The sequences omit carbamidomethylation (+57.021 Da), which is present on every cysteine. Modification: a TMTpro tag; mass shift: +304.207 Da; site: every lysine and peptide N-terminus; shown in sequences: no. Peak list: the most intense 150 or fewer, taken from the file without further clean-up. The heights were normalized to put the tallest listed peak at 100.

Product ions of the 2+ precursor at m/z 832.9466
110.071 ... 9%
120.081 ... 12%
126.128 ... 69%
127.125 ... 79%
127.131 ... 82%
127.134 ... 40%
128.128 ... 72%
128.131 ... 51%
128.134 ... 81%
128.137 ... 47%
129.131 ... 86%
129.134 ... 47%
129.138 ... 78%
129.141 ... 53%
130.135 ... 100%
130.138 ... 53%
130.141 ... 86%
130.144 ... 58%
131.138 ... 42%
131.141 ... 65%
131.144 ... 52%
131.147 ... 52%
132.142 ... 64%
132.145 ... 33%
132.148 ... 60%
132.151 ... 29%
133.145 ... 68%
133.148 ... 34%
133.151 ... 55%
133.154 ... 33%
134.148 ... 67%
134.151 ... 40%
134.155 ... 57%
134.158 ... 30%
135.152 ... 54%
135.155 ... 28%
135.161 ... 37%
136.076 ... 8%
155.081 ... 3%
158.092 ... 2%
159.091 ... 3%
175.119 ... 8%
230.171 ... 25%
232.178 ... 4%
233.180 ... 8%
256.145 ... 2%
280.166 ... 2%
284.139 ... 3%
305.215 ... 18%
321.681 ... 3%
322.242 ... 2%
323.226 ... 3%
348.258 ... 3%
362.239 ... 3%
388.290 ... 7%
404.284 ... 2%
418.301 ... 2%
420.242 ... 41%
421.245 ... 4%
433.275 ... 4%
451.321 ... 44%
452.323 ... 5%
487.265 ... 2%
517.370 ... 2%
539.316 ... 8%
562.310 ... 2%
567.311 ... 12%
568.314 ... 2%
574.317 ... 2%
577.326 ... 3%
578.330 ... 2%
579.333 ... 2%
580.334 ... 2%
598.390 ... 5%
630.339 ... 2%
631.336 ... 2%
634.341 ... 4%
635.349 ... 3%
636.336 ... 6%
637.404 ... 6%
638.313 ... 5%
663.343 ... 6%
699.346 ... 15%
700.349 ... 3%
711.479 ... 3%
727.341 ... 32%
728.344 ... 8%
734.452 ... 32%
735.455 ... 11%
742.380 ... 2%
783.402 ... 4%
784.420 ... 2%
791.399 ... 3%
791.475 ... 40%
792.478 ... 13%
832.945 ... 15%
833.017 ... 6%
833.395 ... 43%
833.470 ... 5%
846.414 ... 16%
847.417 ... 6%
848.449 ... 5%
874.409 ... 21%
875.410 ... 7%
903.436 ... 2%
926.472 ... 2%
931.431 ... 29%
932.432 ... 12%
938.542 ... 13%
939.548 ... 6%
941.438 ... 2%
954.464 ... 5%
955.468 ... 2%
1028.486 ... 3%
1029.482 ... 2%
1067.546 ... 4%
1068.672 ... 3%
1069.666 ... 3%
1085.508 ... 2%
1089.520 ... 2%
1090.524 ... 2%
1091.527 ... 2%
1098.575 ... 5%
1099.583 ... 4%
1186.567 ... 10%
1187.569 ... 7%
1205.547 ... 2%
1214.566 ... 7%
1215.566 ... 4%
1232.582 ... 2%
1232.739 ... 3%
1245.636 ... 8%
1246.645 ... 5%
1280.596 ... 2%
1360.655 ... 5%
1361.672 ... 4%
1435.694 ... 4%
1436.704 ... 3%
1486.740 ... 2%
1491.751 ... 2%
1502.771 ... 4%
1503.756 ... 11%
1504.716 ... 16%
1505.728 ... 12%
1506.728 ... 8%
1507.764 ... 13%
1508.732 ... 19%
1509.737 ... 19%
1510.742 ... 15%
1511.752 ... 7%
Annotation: 451.321 [y1 +K]; 637.404 [y2 +W]; 734.452 [y3 +P]; 791.475 [y4 +G]; 938.542 [y5 +F]; 1098.575 [y6 +C]; 1245.636 [y7 +F]; 420.242 [b1 +D]; 567.311 [b2 +F]; 727.341 [b3 +C]; 874.409 [b4 +F]; 931.431 [b5 +G]; 1028.486 [b6 +P]; 1214.566 [b7 +W]; 539.316 [a2]; 699.346 [a3]; 846.414 [a4]; 903.436 [a5]; 1186.567 [a7]; 832.945 [precursor^2]; 155.081 [internal GP]; 256.145 [internal PW-CO]; 284.139 [internal PW]; 120.081 [imm(F)]; 159.091 [imm(W)]; 305.215 [intact tag]; 126.128 [reporter ion]; 127.125 [reporter ion]; 127.131 [reporter ion]; 127.134 [reporter ion]; 128.128 [reporter ion]; 128.131 [reporter ion]; 128.134 [reporter ion]; 128.137 [reporter ion]; 129.131 [reporter ion]; 129.134 [reporter ion]; 129.138 [reporter ion]; 129.141 [reporter ion]; 130.135 [reporter ion]; 130.138 [reporter ion]; 130.141 [reporter ion]; 130.144 [reporter ion]; 131.138 [reporter ion]; 131.141 [reporter ion]; 131.144 [reporter ion]; 131.147 [reporter ion]; 132.142 [reporter ion]; 132.145 [reporter ion]; 132.148 [reporter ion]; 132.151 [reporter ion]; 133.145 [reporter ion]; 133.148 [reporter ion]; 133.151 [reporter ion]; 133.154 [reporter ion]; 134.148 [reporter ion]; 134.151 [reporter ion]; 134.155 [reporter ion]; 134.158 [reporter ion]; 135.152 [reporter ion]; 135.155 [reporter ion]; 135.161 [reporter ion]; 421.245 [b1 iso1]; 452.323 [y1 iso1]; 568.314 [b2 iso1]; 700.349 [a3 iso1]; 728.344 [b3 iso1]; 735.455 [y3 iso1]; 792.478 [y4 iso1]; 847.417 [a4 iso1]; 875.410 [b4 iso1]; 932.432 [b5 iso1]; 939.548 [y5 iso1]; 1029.482 [b6 iso1]; 1099.583 [y6 iso1]; 1187.569 [a7 iso1]; 1215.566 [b7 iso1]; 1246.645 [y7 iso1]
Peptide: DFCFGPWK [near certain]
Modifications: only the fixed ones; Formula: C67[13C]14H115N13[15N]4O18S; Bonds covered: 7 of 7; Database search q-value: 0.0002; Order taken from the database: none

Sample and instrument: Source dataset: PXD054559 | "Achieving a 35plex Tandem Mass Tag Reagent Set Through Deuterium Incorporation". The specimen is from Homo sapiens. Sample details: material: cells. Protease used: trypsin. Peptide fragmentation: HCD.